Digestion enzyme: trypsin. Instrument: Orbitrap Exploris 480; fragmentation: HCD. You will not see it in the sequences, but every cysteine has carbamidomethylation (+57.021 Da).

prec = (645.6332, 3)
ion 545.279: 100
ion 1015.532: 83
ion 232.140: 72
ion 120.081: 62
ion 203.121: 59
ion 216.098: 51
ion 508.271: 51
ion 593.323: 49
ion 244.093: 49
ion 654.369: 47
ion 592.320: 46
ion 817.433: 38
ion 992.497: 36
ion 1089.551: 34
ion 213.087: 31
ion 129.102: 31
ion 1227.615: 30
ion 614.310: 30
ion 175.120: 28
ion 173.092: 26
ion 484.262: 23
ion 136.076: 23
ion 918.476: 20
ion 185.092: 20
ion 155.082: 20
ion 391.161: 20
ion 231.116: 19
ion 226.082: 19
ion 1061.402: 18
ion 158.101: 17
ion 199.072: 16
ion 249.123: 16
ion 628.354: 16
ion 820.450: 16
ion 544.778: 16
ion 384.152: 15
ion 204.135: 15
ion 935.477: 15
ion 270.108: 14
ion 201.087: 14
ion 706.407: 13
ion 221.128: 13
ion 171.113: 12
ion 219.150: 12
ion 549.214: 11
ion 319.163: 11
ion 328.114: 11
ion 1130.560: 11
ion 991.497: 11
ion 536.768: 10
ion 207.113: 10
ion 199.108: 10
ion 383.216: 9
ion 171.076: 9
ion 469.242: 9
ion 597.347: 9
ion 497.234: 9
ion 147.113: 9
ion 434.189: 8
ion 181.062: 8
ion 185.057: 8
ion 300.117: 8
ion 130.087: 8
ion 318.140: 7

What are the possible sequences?
NEFTTDPDPTYGITHAR (confidence 0.99)

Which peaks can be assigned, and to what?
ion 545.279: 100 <?>
ion 1015.532: 83 <y9>
ion 232.140: 72 <?>
ion 120.081: 62 <Imm-F>
ion 203.121: 59 <?>
ion 216.098: 51 <a2>
ion 508.271: 51 <y9^2+>
ion 593.323: 49 <?>
ion 244.093: 49 <b2>
ion 654.369: 47 <y6>
ion 592.320: 46 <?>
ion 817.433: 38 <y7>
ion 992.497: 36 <?>
ion 1089.551: 34 <?>
ion 213.087: 31 <?>
ion 129.102: 31 <?>
ion 1227.615: 30 <y11>
ion 614.310: 30 <y11^2+>
ion 175.120: 28 <y1>
ion 173.092: 26 <?>
ion 484.262: 23 <y4>
ion 136.076: 23 <Imm-Y>
ion 918.476: 20 <y8>
ion 185.092: 20 <?>
ion 155.082: 20 <?>
ion 391.161: 20 <b3>
ion 231.116: 19 <?>
ion 226.082: 19 <b2-18>
ion 1061.402: 18 <?>
ion 158.101: 17 <?>
ion 199.072: 16 <?>
ion 249.123: 16 <?>
ion 628.354: 16 <?>
ion 820.450: 16 <?>
ion 544.778: 16 <?>
ion 384.152: 15 <?>
ion 204.135: 15 <?>
ion 935.477: 15 <?>
ion 270.108: 14 <?>
ion 201.087: 14 <?>
ion 706.407: 13 <?>
ion 221.128: 13 <?>
ion 171.113: 12 <?>
ion 219.150: 12 <?>
ion 549.214: 11 <?>
ion 319.163: 11 <?>
ion 328.114: 11 <int(DPD)>
ion 1130.560: 11 <y10>
ion 991.497: 11 <?>
ion 536.768: 10 <?>
ion 207.113: 10 <?>
ion 199.108: 10 <?>
ion 383.216: 9 <y3>
ion 171.076: 9 <?>
ion 469.242: 9 <?>
ion 597.347: 9 <y5>
ion 497.234: 9 <?>
ion 147.113: 9 <?>
ion 434.189: 8 <?>
ion 181.062: 8 <?>
ion 185.057: 8 <?>
ion 300.117: 8 <?>
ion 130.087: 8 <?>
ion 318.140: 7 <?>

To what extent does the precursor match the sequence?
Calculation gives m/z 645.6341, hence an error of -1.5 ppm.

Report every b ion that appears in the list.
b2 and b3.

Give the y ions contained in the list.
y1, y3, y4, y5, y6, y7, y8, y9, y10 and y11.

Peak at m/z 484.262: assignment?
m/z 484.262 is identified as y4, representing the last 4 residues (THAR), charge 1+.